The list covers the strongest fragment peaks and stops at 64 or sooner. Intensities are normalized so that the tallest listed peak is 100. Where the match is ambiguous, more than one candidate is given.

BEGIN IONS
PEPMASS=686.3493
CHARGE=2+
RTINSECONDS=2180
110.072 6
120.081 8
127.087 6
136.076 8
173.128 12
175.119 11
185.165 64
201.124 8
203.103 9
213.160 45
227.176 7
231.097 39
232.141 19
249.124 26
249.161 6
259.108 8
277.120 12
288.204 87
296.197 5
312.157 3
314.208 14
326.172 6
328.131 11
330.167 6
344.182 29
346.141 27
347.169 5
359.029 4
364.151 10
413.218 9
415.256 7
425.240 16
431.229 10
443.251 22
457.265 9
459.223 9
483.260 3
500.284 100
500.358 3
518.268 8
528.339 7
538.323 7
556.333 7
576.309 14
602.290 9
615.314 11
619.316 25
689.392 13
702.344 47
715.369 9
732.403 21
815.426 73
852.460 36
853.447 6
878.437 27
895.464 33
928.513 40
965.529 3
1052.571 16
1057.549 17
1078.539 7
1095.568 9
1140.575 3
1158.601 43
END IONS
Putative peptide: EFSIYLTK(carb)DGR
Probability: 90%
Alternative assignments: none
Elemental formula: C61H94N16O20
Calculated mass: 1370.6830 Da
Mass error: +0.7 ppm
Explained intensity: 23%
Taxon: Periplaneta americana
Precursor neutral mass: 1370.684 Da
Peak assignments: 120.081 is immonium F, 136.076 is immonium Y, 175.119 is y1, 232.141 is y2, 249.124 is a2, 259.108 is b2-H2O, 277.120 is b2, 346.141 is b3-H2O, 347.169 is y3, 364.151 is b3, 459.223 is b4-H2O, 518.268 is y4, 602.290 is y5-NH3, 619.316 is y5, 715.369 is y6-NH3, 732.403 is y6, 878.437 is y7-NH3, 895.464 is y7

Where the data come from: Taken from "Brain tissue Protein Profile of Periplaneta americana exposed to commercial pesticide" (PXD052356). Sample origin: Periplaneta americana. Sample conditions: material: brain tissue; treatment: commercial pesticide (Laxman Rekha). The enzyme used for digestion was trypsin. Spectra from Q Exactive, fragmentation method HCD.